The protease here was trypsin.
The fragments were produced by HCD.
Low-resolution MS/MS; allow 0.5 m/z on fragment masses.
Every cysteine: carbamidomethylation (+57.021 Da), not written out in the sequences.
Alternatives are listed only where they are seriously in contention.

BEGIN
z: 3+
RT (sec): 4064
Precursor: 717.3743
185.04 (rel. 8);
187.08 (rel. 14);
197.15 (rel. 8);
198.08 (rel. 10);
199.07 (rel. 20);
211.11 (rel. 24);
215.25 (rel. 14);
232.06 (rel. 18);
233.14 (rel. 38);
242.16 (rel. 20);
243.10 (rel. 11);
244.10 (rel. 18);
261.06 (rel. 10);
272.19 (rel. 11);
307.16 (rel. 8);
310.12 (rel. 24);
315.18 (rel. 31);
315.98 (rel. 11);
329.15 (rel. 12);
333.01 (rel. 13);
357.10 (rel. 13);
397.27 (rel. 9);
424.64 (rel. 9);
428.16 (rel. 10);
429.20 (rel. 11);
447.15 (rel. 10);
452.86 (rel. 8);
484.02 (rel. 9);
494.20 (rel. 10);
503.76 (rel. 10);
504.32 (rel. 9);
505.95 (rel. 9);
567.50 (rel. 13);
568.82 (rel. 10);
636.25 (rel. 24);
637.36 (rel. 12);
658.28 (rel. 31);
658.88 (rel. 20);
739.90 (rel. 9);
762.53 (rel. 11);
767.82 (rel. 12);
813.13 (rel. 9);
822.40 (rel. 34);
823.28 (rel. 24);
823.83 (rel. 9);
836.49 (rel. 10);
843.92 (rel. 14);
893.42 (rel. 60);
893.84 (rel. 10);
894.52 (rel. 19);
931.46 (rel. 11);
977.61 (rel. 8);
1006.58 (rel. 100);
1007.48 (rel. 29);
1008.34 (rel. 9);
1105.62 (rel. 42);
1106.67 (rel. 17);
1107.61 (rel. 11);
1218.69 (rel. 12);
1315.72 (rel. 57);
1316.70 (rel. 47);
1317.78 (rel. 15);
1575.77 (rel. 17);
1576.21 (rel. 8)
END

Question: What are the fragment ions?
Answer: 272.19 (y2), 636.25 (y5), 822.40 (y7), 893.42 (y8), 1006.58 (y9), 503.76 (y9++), 1105.62 (y10), 1218.69 (y11), 1315.72 (y12), 658.28 (y12++), 739.90 (y13++), 1575.77 (y14), 232.06 (b2), 333.01 (b3), 843.92 (y15-H2O++), 315.18 (b3-H2O), 428.16 (b4-H2O), 931.46 (b17-NH3++ or b17-H2O++), 637.36 (y5 iso1), 1007.48 (y9 iso1), 1106.67 (y10 iso1), 1316.70 (y12 iso1)

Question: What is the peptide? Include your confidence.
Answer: ACTLEPYPLVIAGEHNIPR
Chance of being right: 0.99
Could also be: none in contention

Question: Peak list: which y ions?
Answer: y2, y5, y7, y8, y9, y10, y11, y12, y13 and y14.

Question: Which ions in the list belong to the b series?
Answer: b2 and b3.

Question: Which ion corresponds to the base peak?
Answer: The ion y9 gives the peak at m/z 1006.58; it corresponds to the last 9 residues (IAGEHNIPR), charge 1+.